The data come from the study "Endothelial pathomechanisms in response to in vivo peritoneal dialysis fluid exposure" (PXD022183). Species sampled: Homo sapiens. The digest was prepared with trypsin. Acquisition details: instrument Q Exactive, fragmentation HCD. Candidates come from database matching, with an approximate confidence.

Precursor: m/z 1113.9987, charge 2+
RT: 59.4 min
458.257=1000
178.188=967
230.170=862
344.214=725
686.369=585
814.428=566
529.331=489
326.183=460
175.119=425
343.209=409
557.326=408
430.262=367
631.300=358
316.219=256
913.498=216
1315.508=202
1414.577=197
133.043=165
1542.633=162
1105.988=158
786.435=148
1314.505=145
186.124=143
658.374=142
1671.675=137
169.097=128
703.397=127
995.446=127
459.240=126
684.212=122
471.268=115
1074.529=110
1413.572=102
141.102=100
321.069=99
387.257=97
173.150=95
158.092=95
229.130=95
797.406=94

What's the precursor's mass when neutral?
2225.983 Da [(m/z − 1.00728) × 2].

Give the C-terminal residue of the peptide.
Arginine (R)

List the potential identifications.
(+229.16)-NNVEQVC(+57.02)C(+57.02)SFEC(+57.02)QPAR (99%)

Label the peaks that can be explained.
175.119,y1
343.209,y3
471.268,y4
631.300,y5
1314.505,y10
1413.572,y11
344.214,b1
458.257,b2
557.326,b3
686.369,b4
814.428,b5
913.498,b6
158.092,y1-NH3
229.130,y2-NH3
326.183,y3-NH3
797.406,b5-NH3
316.219,a1
430.262,a2
529.331,a3
658.374,a4
786.435,a5
141.102,internal PA-CO
169.097,internal PA
321.069,internal C(+57.02)C(+57.02)
133.043,imm C(cam)
230.170,tag ion
1315.508,y10 13C

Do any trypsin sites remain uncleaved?
None were missed.

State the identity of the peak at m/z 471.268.
Peak at m/z 471.268, assigned y4: the last 4 residues (QPAR), charge 1+.